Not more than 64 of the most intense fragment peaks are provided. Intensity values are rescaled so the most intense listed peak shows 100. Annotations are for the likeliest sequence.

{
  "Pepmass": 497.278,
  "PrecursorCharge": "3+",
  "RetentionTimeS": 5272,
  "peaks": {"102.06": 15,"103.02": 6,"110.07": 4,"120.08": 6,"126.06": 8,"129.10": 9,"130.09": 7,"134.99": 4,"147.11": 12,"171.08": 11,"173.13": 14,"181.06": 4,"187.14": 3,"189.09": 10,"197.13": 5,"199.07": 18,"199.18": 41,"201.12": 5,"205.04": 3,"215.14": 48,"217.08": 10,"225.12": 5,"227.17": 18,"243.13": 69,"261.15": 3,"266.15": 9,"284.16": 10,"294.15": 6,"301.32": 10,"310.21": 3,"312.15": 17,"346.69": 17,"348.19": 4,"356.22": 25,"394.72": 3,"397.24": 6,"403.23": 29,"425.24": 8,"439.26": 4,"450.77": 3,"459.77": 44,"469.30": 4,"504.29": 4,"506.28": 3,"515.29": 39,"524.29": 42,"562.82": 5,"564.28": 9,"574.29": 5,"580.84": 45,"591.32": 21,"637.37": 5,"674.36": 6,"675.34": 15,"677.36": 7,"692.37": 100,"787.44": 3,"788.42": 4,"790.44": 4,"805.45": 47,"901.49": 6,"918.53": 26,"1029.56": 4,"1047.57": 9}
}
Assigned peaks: 147.11 y1+ | 261.15 y2+ | 348.19 y3+ | 504.29 y4+ | 591.32 y5+ | 692.37 y6+ | 346.69 y6++ | 805.45 y7+ | 403.23 y7++ | 918.53 y8+ | 459.77 y8++ | 1047.57 y9+ | 524.29 y9++ | 580.84 y10++ | 637.37 y11++ | 217.08 b2+ | 129.10 y1-H2O+ | 130.09 y1-NH3+ | 574.29 y5-NH3+ | 674.36 y6-H2O+ | 675.34 y6-NH3+ | 787.44 y7-H2O+ | 788.42 y7-NH3+ | 394.72 y7-NH3++ | 450.77 y8-H2O++ | 515.29 y9-H2O++ | 199.07 b2-H2O+ | 312.15 b3-H2O+ | 425.24 b4-H2O+ | 562.82 b10-H2O++ | 102.06 a1+ | 189.09 a2+ | 173.13 SI-CO internal | 187.14 IT-CO internal | 197.13 IT-H2O internal | 199.18 IL-CO internal | 201.12 SI internal | 215.14 IT internal | 225.12 LE-H2O internal | 227.17 IL internal | 243.13 LE internal | 356.22 ILE internal | 469.30 ILEL internal
Peptide: ESILELITSRSNK
Match confidence: near certain
Also possible: nothing close
Mods: none; Calculated monoisotopic mass: 1488.8148 Da; Explained intensity: 87%; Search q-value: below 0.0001

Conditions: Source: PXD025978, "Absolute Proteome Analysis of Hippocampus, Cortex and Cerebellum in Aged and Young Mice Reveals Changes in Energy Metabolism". The sample derives from Mus musculus. Cleavage enzyme: trypsin. MS instrument: Q Exactive HF | fragmentation: HCD.